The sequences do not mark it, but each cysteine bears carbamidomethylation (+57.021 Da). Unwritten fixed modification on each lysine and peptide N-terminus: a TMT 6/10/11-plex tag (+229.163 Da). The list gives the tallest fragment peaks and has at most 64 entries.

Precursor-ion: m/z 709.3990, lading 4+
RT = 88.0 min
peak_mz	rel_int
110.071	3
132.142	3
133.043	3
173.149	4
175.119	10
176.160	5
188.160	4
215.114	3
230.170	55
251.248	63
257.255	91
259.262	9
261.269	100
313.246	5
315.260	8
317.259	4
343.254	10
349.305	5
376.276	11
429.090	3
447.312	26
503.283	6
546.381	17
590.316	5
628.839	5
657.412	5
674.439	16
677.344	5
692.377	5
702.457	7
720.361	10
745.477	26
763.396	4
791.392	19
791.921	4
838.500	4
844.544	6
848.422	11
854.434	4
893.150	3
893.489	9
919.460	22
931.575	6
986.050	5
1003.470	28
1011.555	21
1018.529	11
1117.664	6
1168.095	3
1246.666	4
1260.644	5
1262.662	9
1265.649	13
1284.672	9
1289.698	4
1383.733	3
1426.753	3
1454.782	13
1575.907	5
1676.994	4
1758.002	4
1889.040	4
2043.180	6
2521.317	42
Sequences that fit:
  ICSSNPDVKKVAQSSTGGVGR (99%)
Modifications: only the fixed ones | Formula: C111[13C]12H211N32[15N]3O38S | Precursor mass error: -0.7 ppm | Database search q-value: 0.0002 | From protein: Tubulin polymerization-promoting protein family member 3 (MGAL_10B070910, A0A8B6EIH5) | Protein's organism: Mytilus galloprovincialis | Precursor neutral mass: 2833.567 Da
Labelled peaks:
133.043	imm(C(cam))
175.119	y1
215.114	y2-NH3
230.170	whole tag
315.260	a1
343.254	b1
503.283	b2
590.316	b3
677.344	b4
720.361	y8
763.396	a5
791.392	b5
848.422	y9
919.460	y10
1003.470	b7
1018.529	y11
1246.666	y20^2

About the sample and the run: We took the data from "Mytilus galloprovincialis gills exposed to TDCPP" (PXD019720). The sample derives from Mytilus galloprovincialis. Sample details: run type: fraction series; material: gills; mixed conditions: control, solvent control (acetone) and TDCPP 10 µg/L at 7 and 28 days; extract: high pH reversed-phase peptide fraction; fraction: fraction 7. Enzymatic digestion was performed using trypsin. Measured on LTQ Orbitrap Elite.